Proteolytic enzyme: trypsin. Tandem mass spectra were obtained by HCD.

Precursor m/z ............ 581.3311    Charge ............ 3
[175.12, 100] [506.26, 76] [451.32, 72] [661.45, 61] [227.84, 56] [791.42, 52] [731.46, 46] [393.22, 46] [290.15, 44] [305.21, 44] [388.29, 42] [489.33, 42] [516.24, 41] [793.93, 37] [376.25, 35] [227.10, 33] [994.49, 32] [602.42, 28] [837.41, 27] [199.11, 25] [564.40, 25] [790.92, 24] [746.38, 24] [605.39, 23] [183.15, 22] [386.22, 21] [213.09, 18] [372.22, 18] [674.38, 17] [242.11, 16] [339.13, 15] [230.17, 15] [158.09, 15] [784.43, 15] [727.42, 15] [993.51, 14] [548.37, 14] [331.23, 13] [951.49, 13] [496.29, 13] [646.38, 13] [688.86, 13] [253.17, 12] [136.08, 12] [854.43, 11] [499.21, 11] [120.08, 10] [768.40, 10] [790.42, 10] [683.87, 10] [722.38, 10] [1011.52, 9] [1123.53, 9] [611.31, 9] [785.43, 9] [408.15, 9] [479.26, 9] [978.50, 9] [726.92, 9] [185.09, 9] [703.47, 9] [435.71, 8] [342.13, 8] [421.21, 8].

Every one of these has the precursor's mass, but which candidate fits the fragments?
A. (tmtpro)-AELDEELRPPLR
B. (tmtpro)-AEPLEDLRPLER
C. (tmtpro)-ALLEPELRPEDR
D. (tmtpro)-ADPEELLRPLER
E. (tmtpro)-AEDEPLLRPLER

C ((tmtpro)-ALLEPELRPEDR).

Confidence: 0.99
Assignments: {"y(1)": 175.12, "y(2)": 290.15, "y(4)": 516.24, "y(6)": 785.43, "y(6)++": 393.22, "y(8)": 1011.52, "y(8)++": 506.26, "y(11)++": 683.87, "b(1)": 376.25, "b(2)": 489.33, "b(3)": 602.42, "b(4)": 731.46, "b(10)++": 726.92, "b(11)++": 784.43, "y(1)-NH3": 158.09, "y(4)-NH3": 499.21, "y(6)-NH3": 768.40, "y(8)-H2O": 993.51, "y(8)-NH3": 994.49, "y(9)-NH3": 1123.53, "a(4)": 703.47, "int(PED)": 342.13, "int(PELR)": 496.29, "int(PELRPE)": 722.38, "whole tag": 305.21, "b(10)++ iso1": 727.42}